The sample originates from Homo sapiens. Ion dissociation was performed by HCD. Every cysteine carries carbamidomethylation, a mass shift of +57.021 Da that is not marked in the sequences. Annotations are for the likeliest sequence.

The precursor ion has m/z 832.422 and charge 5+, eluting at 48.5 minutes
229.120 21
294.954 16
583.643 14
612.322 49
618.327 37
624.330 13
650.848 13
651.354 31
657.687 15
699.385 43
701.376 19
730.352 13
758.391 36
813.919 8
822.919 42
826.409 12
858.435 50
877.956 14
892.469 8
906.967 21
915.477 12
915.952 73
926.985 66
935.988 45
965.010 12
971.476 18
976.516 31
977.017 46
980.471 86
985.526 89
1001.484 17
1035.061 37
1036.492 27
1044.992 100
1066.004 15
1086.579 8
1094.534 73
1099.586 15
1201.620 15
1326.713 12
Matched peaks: 699.385 y6, 985.526 y9 +ASK, 1086.579 y10 +T, 1201.620 y11 +D, 650.848 y12(2+) +V, 701.376 y13(2+) +T, 758.391 y14(2+) +N, 822.919 y15(2+) +E, 858.435 y16(2+) +A, 915.952 y17(2+) +D, 980.471 y18(2+) +E, 1044.992 y19(2+) +E, 1094.534 y20(2+) +V, 657.687 b20(3+), 813.919 y15-H2O(2+), 971.476 y18-H2O(2+), 1036.492 y19-NH3(2+), 977.017 b20-H2O(2+), 229.120 int(EV)
Proposed sequence: (+42.01)-GPAAVLKPDEVHAPSVSSSVVEEDAENTVDTASKPGLQER (confidence 0.85)
PTMs: acetylation on the N-terminus; Elemental formula: C176H285N49O67; Calculated mass: 4157.0400 Da; Backbone bonds with an ion: 13 of 39; From protein: Tubby-related protein 3 (TULP3, O75386); Taxon: Homo sapiens; Precursor neutral mass: 4157.074 Da